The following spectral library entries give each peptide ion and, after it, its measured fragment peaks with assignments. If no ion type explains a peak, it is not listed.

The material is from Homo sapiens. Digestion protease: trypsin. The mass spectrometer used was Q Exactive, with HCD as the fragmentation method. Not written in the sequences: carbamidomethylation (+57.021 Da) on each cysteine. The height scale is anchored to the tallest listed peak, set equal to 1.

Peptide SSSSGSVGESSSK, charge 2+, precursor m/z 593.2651
102.055 [0.35] imm. E;
147.077 [0.98] a(2);
157.061 [0.44] b(2)-H2O;
175.072 [0.78] b(2);
187.072 [0.10] internal GE;
234.145 [0.30] y(2);
244.093 [0.50] b(3)-H2O;
321.177 [0.16] y(3);
331.126 [0.10] b(4)-H2O;
408.210 [0.58] y(4);
780.378 [0.70] y(8);
837.395 [1.00] y(9);
906.418 [0.23] y(10)-H2O;
924.427 [0.79] y(10)
Assignment confidence: 0.99

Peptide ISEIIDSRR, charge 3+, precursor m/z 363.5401
173.128 [0.40] a(2);
175.119 [0.69] y(1);
201.123 [0.09] b(2);
209.630 [1.00] y(3)^2+;
267.143 [0.54] y(4)^2+;
323.685 [0.16] y(5)^2+;
330.166 [0.21] b(3);
380.227 [0.11] y(6)^2+;
401.225 [0.20] y(3)-NH3;
418.254 [0.11] y(3);
488.261 [0.37] y(8)^2+;
516.250 [0.10] y(4)-NH3;
533.279 [0.18] y(4);
629.332 [0.08] y(5)-NH3;
646.361 [0.10] y(5)
Assignment confidence: 0.99

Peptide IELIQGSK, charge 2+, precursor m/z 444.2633
101.072 [0.28] imm. Q;
102.055 [0.37] imm. E;
129.102 [0.98] y(1)-H2O;
130.086 [0.34] y(1)-NH3;
147.113 [0.45] y(1);
215.139 [1.00] a(2);
243.134 [0.79] b(2);
291.166 [0.31] y(3);
356.219 [0.13] b(3);
401.214 [0.29] y(4)-H2O;
402.199 [0.51] y(4)-NH3;
419.224 [0.33] y(4);
532.308 [0.29] y(5);
645.393 [0.62] y(6);
774.438 [0.51] y(7)
Assignment confidence: 0.99

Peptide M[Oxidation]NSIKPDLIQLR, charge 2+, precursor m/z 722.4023
101.071 [0.05] imm. Q;
175.119 [0.08] y(1);
198.088 [0.07] b(2)-CH4SO;
213.088 [0.02] internal PD;
245.059 [0.04] b(2)-NH3;
262.085 [0.27] b(2);
285.119 [0.13] b(3)-CH4SO;
326.172 [0.03] internal PDL;
331.107 [0.14] b(3)-H2O;
349.117 [0.14] b(3);
398.201 [0.02] b(4)-CH4SO;
416.261 [0.03] y(3);
444.190 [0.07] b(4)-H2O;
491.806 [0.05] y(8)^2+;
529.343 [0.03] y(4);
591.862 [0.02] y(10)^2+;
642.429 [0.27] y(5);
648.882 [0.02] y(11)^2+;
687.342 [0.14] b(6);
690.403 [0.23] p-CH4SO^2+;
757.453 [0.03] y(6);
854.508 [1.00] y(7);
982.601 [0.29] y(8);
1095.691 [0.09] y(9);
1182.720 [0.06] y(10)
Assignment confidence: 0.99